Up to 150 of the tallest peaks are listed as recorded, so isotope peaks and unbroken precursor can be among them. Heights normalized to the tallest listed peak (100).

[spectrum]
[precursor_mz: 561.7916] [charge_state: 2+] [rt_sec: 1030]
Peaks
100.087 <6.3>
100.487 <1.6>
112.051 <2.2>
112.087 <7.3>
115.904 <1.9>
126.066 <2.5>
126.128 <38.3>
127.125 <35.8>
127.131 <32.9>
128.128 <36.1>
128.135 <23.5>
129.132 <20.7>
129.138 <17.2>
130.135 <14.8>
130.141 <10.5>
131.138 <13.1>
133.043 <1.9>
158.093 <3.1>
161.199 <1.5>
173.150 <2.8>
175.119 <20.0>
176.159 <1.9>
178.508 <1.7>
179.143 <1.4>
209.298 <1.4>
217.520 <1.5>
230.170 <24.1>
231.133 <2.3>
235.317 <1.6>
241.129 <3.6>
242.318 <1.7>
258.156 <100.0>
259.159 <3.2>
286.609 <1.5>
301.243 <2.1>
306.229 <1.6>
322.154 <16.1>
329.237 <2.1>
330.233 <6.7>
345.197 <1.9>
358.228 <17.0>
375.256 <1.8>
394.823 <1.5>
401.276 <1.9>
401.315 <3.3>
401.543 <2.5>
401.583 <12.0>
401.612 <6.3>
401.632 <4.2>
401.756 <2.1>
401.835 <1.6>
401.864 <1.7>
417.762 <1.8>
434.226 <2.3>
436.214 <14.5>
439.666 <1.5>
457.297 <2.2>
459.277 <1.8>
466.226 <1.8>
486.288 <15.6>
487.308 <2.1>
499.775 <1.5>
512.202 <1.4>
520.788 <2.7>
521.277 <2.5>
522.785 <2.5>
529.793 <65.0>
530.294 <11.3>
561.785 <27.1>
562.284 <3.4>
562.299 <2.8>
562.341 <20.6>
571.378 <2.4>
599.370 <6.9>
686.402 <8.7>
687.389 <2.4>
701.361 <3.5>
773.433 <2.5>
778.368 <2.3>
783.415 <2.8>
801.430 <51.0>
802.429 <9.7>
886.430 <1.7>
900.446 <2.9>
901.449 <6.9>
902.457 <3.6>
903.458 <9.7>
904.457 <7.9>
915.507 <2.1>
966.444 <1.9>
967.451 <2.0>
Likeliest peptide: [TMT6plex]-QQLSDM[Oxidation]R
Est. probability: 98%
Modifications: a TMT 6/10/11-plex tag on the N-terminus and oxidation on M6; Formula: C42[13C]4H80N13[15N]O16S; Share of listed intensity explained: 74%; Bond coverage: 6 of 6; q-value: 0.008; Protein match: Ribosome-binding protein 1 (Rrbp1, F1M853); Location: 1303-1309; Species: Rattus norvegicus; Order not shown by the fragments: none
What each peak is: y(1) = 175.119 | y(2) = 322.154 | b(1) = 358.228 | b(2) = 486.288 | b(3) = 599.370 | b(4) = 686.402 | b(5) = 801.430 | y(1)-NH3 = 158.093 | y(2)-CH4SO = 258.156 | y(6)-CH4SO = 701.361 | b(5)-H2O = 783.415 | a(1) = 330.233 | a(3) = 571.378 | a(5) = 773.433 | prec-CH4SO++ = 529.793 | immonium R-NH3 = 112.087 | cleaved tag = 230.170 | tag reporter = 126.128 | tag reporter = 127.125 | tag reporter = 127.131 | tag reporter = 128.128 | tag reporter = 128.135 | tag reporter = 129.132 | tag reporter = 129.138 | tag reporter = 130.135 | tag reporter = 130.141 | tag reporter = 131.138 | y(2)-CH4SO 13C = 259.159 | prec-CH4SO++ 13C = 530.294 | b(5) 13C = 802.429

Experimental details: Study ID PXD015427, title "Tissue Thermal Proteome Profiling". Taxonomy: Rattus norvegicus. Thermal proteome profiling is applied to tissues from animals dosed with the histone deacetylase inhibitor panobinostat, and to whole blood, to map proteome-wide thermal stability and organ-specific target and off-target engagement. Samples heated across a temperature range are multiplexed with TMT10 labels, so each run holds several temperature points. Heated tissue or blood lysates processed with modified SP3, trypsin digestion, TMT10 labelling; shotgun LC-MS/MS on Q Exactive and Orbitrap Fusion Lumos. The proteins underwent trypsin digestion. Fragmentation method: HCD.